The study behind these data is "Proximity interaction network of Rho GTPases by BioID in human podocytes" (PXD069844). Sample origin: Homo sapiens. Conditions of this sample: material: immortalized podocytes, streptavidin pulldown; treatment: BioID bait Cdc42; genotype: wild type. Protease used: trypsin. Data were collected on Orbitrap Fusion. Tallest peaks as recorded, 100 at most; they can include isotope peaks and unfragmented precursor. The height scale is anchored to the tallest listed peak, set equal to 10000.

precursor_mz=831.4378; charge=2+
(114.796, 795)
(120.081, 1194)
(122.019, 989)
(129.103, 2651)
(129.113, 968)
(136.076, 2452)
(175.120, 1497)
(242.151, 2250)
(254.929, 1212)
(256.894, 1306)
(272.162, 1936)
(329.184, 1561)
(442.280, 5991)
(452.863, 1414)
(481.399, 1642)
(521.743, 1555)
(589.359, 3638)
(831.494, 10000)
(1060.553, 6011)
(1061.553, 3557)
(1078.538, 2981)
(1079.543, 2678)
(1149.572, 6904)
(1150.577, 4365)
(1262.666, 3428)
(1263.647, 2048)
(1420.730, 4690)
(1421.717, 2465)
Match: IQSAIAC[+58.0055]TNIFPLGR
Estimated confidence: near certain
Could also be: none in contention
PTMs: carboxymethylation on C7; Chemical formula: C73H120N20O22S; Matched intensity: 49%; Protein: Bromodomain adjacent to zinc finger domain protein 1A (BAZ1A, Q9NRL2); Position in protein: 793-807; Organism: Homo sapiens; Residues whose order the peaks leave open: I1-Q2, C7-F11, P12-G14
Explained peaks:
| m/z | ion |
|---|---|
| 120.08 | immonium F |
| 129.11 | immonium R |
| 175.12 | y1 |
| 242.15 | b2 |
| 272.16 | internal-SAI |
| 329.18 | b3 |
| 442.28 | y4 |
| 1078.54 | y9 |
| 1079.54 | y9 13C |
| 1149.57 | y10 |
| 1150.58 | y10 13C |
| 1262.67 | y11 |
| 1420.73 | y13 |